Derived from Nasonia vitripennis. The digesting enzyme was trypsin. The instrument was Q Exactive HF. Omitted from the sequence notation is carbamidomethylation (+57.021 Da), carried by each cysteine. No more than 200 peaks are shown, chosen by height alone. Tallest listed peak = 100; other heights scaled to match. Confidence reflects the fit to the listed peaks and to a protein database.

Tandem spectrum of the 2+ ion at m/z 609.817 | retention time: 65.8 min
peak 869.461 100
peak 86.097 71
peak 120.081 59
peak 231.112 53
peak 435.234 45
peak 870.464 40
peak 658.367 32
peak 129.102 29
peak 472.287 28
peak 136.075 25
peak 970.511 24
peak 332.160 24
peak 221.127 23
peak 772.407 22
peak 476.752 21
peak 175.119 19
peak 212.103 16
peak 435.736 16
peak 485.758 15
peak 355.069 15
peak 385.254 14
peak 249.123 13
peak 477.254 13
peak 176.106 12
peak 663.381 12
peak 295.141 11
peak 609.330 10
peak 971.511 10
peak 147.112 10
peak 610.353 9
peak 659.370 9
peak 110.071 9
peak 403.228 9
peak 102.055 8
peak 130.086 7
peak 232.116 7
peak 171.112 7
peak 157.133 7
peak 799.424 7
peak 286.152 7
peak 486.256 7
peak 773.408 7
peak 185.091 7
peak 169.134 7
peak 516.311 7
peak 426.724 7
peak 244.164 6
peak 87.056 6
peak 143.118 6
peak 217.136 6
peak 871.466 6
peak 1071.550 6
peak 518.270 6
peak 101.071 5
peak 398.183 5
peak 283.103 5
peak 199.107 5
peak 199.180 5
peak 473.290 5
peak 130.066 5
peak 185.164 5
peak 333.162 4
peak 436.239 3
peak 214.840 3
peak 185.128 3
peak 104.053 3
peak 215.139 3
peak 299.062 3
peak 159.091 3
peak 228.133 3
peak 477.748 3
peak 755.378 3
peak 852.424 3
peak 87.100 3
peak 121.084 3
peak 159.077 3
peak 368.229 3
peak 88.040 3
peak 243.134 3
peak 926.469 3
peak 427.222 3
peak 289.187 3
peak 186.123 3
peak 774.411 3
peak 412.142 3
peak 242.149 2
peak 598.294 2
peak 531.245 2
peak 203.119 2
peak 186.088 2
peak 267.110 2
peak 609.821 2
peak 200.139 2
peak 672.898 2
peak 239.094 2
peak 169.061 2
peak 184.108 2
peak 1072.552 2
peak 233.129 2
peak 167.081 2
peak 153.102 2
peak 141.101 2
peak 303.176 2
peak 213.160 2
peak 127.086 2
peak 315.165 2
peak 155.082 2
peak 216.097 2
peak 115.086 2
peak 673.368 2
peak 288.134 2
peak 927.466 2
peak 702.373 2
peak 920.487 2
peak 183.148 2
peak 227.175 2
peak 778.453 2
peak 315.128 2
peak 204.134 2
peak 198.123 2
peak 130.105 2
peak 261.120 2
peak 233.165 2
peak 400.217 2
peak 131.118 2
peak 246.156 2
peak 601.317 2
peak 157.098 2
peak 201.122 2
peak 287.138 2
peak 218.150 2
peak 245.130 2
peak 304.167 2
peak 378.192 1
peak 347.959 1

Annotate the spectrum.
y1+ +R (175.119), y3+ +PI (385.254), y4+ +S (472.287), y5+ +W (658.367), y6+ +N (772.407), y7+ +P (869.461), y7++ (435.234), y8+ +T (970.511), y8++ (485.758), y9+ +T (1071.550), b2+ +FT (249.123), y3-NH3+ (368.229), y6-NH3+ (755.378), y6-NH3++ (378.192), y7-NH3++ (426.724), y8-H2O++ (476.752), b2-H2O+ (231.112), b3-H2O+ (332.160), a2+ (221.127), int. SP-CO (157.098), int. SP-H2O (167.081), int. TP-CO (171.112), int. PN-CO (184.108), int. SP (185.091), int. TP (199.107), int. PN (212.103), int. PNW (398.183), immonium L/I (86.097), immonium N (87.056), immonium F (120.081), immonium W (159.091), immonium L/I iso1 (87.100), immonium F iso1 (121.084), b2-H2O+ iso1 (232.116), b3-H2O+ iso1 (333.162), y7-NH3++ iso1 (427.222), y7++ iso1 (435.736), y7++ iso2 (436.239), y4+ iso1 (473.290), y8-H2O++ iso1 (477.254), y8++ iso1 (486.256), y5+ iso1 (659.370), y6+ iso1 (773.408), y6+ iso2 (774.411), y7+ iso1 (870.464), y7+ iso2 (871.466), y8+ iso1 (971.511), y9+ iso1 (1072.552)

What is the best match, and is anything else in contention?
FTTPNWSPIR
Confidence in the match: near certain, 99%